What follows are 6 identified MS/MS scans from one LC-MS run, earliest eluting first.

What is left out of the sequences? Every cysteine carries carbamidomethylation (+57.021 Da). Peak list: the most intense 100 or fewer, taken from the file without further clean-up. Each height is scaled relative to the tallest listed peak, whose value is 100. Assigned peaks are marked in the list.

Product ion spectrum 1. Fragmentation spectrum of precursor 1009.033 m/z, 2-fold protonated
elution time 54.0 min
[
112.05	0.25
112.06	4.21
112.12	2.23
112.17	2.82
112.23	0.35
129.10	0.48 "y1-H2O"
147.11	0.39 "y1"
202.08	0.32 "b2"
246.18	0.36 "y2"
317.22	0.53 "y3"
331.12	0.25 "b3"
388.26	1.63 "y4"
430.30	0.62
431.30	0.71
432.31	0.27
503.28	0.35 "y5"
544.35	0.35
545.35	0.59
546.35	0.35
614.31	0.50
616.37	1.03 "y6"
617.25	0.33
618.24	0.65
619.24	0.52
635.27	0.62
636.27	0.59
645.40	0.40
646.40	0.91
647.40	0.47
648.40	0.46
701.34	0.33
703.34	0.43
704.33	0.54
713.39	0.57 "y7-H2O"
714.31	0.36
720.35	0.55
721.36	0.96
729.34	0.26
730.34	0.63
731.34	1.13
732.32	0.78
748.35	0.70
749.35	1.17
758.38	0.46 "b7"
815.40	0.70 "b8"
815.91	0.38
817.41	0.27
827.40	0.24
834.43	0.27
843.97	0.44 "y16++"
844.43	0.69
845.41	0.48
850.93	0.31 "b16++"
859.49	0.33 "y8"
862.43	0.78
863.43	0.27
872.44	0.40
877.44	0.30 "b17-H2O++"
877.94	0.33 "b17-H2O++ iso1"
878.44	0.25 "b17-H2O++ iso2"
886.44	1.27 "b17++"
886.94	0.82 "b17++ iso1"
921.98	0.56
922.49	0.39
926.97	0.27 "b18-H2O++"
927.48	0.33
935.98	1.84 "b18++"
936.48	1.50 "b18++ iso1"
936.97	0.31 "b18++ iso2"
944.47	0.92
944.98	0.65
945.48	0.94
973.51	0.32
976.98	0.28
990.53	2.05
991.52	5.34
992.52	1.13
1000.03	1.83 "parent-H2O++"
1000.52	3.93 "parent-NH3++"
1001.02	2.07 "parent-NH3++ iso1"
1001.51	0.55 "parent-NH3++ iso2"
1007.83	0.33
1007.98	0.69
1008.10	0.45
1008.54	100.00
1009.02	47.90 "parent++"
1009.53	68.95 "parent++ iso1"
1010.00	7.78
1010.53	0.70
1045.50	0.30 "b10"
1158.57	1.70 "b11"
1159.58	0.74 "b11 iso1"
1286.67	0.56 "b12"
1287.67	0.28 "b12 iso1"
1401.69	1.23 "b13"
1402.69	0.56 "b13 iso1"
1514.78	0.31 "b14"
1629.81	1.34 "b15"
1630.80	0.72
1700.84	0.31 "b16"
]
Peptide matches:
  NSELSARGETIKDLDAAVK 0.95

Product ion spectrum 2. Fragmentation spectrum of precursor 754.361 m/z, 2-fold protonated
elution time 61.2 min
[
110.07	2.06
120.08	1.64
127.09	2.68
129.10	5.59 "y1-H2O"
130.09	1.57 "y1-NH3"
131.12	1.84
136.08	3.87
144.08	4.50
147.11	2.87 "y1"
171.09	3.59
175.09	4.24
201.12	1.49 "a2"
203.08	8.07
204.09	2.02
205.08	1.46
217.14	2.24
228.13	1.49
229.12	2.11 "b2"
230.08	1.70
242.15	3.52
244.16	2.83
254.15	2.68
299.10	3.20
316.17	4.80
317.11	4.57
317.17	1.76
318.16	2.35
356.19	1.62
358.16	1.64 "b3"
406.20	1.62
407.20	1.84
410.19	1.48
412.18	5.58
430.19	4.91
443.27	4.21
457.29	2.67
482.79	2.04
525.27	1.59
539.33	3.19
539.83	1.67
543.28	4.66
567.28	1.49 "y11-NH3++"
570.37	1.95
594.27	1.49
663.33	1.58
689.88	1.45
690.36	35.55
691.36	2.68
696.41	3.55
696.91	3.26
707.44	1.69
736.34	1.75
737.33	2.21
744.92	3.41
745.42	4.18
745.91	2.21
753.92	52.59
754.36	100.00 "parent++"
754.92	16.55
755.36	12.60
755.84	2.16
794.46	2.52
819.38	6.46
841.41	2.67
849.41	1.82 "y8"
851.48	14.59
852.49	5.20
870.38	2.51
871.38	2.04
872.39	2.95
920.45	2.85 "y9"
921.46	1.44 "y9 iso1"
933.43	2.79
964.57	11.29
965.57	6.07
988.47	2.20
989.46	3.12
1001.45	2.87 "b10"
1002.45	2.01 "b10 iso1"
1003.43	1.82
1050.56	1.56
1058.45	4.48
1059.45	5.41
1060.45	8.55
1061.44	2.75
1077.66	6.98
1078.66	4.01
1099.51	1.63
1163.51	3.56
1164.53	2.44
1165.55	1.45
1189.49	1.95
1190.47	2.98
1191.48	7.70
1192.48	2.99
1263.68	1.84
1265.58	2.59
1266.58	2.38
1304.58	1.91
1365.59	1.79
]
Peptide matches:
  VEEMVAGDIGCTVK 0.90
Apparently also in the isolation window: AMIMGMSSEAGYEK/2 at m/z 752.83, with b2 203.08, b3 316.17, y8 870.38, y10 1058.45, y11 1189.49

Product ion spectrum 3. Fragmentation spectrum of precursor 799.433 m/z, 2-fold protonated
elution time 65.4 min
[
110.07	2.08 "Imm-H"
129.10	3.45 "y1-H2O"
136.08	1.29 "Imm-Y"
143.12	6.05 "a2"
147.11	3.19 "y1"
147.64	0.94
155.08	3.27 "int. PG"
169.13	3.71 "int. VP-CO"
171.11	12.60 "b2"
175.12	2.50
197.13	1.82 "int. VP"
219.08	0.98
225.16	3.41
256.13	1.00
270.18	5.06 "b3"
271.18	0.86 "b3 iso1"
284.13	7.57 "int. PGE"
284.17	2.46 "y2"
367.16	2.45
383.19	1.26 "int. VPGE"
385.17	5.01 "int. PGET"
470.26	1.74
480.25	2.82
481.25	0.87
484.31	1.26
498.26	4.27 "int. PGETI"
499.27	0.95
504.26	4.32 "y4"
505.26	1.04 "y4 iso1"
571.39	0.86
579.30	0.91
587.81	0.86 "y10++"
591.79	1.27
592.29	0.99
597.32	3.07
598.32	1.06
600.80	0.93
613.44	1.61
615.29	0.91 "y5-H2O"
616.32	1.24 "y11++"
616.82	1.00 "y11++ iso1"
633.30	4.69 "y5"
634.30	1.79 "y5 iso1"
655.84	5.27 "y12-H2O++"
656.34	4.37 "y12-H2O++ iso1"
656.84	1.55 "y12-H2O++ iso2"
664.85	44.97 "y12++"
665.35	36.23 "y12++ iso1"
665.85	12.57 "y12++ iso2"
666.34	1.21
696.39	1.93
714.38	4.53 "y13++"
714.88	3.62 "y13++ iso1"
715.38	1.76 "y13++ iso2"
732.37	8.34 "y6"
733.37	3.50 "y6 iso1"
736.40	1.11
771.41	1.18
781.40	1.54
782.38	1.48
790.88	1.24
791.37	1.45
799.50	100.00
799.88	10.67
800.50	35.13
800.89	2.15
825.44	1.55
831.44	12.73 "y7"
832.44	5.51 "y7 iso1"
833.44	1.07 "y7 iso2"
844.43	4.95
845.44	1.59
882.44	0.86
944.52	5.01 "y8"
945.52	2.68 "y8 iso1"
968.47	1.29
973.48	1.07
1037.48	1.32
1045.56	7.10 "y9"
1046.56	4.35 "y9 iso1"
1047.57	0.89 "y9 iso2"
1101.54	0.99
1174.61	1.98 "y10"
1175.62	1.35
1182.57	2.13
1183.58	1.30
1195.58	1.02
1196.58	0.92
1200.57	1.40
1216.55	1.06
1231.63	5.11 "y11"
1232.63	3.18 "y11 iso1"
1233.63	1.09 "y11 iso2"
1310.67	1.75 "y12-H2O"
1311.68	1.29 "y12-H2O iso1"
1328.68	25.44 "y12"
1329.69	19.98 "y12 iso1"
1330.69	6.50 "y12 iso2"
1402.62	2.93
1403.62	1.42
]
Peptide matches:
  GLVPGETIVVEGYHK 0.99

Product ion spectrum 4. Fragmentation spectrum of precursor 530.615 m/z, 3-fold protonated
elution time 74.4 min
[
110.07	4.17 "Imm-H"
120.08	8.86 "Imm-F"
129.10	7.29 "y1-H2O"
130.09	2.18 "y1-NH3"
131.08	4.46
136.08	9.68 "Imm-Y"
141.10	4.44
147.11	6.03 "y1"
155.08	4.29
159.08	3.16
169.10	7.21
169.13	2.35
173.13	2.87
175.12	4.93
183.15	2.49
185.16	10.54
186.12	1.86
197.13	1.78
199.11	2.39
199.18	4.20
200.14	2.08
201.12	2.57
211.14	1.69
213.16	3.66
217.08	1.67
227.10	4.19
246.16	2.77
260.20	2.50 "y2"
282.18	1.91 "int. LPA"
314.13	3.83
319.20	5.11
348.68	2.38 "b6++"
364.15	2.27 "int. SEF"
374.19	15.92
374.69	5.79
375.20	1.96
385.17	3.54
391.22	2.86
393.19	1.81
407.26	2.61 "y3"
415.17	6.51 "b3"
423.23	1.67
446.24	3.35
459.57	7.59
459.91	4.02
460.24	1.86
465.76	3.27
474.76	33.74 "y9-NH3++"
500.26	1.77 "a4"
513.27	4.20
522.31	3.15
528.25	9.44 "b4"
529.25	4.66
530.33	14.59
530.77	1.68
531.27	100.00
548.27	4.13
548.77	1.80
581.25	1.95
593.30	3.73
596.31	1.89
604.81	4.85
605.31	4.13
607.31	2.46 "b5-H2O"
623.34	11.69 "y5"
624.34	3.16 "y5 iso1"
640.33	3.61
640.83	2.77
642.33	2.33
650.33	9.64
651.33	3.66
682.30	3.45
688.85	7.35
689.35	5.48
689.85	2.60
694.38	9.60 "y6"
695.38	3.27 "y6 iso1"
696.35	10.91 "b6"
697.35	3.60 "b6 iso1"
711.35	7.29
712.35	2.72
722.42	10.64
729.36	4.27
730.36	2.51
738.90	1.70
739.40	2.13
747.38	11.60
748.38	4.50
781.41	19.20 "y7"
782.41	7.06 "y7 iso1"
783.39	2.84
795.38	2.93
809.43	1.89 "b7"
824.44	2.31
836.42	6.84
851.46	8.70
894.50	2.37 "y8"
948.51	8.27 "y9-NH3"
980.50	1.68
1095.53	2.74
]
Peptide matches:
  YNHLPALSASEFLK 0.99

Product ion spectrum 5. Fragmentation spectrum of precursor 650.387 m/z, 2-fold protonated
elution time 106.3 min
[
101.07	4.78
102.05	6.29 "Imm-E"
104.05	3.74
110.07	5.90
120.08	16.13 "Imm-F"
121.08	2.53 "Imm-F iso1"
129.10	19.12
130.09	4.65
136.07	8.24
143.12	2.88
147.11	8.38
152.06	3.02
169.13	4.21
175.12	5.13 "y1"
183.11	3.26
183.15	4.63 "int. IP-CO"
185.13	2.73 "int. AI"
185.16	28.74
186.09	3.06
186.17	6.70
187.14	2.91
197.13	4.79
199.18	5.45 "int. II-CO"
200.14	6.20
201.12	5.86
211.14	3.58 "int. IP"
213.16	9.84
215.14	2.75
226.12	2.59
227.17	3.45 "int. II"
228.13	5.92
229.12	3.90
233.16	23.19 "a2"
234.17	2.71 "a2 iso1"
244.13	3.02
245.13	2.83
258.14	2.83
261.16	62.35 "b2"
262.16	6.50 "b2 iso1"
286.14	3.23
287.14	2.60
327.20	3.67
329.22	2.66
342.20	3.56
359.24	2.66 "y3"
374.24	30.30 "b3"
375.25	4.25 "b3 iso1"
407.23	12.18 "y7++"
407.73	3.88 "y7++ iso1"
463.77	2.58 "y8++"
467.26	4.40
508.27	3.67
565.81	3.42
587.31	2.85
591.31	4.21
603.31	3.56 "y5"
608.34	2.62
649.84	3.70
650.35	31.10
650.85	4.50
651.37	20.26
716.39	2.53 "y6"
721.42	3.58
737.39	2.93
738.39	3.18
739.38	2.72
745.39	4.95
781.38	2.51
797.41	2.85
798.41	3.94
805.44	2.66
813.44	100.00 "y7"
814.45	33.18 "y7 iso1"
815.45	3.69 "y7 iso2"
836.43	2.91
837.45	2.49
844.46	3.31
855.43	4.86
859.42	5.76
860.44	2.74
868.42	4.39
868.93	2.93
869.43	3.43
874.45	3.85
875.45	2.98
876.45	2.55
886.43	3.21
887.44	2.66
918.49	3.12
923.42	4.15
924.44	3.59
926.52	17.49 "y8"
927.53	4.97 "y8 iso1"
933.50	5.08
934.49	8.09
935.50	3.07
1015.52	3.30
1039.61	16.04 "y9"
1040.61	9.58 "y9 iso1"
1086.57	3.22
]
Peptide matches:
  IFIIPIEDAIR 0.99

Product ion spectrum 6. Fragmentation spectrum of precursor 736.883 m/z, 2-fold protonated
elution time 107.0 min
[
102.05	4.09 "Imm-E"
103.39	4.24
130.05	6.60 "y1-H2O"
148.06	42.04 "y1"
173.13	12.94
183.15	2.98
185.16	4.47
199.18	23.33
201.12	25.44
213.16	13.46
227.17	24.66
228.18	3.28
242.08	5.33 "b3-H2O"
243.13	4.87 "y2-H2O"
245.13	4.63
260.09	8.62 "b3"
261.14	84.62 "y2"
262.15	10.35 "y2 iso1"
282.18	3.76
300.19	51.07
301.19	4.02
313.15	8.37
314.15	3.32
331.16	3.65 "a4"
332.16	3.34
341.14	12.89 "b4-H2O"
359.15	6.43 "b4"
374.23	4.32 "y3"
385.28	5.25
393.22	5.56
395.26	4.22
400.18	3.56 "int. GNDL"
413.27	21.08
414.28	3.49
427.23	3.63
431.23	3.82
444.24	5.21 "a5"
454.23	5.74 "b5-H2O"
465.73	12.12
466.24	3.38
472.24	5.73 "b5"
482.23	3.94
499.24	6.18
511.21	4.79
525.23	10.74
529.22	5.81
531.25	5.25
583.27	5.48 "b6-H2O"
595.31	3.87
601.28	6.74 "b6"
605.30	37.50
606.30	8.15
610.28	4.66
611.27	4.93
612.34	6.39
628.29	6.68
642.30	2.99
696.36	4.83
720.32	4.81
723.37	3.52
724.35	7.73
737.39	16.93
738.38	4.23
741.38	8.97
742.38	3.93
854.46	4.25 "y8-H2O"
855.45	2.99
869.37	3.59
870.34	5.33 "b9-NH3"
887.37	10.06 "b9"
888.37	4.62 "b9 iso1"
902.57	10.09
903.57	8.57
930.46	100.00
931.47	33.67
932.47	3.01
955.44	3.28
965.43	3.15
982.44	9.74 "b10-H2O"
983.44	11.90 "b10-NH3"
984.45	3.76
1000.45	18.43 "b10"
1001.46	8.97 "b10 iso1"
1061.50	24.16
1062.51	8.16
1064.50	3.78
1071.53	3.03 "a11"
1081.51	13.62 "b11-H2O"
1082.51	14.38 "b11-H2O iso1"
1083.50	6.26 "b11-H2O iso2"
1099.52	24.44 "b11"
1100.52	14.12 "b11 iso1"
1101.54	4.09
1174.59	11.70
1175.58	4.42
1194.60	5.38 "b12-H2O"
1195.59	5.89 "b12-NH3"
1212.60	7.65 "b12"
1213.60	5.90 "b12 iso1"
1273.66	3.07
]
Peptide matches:
  GDSVLEGNDLVIIE 0.90
Apparently also in the isolation window: SIVLMPIDPDAFR/2 at m/z 737.39, with b2 201.12, b3 300.19, y3 393.22, b4 413.27, y5 605.30, y6 720.32, y8 930.46, y9 1061.50, y10 1174.59, y11 1273.66

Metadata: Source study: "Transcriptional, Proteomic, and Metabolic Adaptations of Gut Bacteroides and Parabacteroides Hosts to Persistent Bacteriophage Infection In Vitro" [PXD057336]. Protease used: trypsin. MS instrument: Orbitrap Exploris 480 | fragmentation: HCD.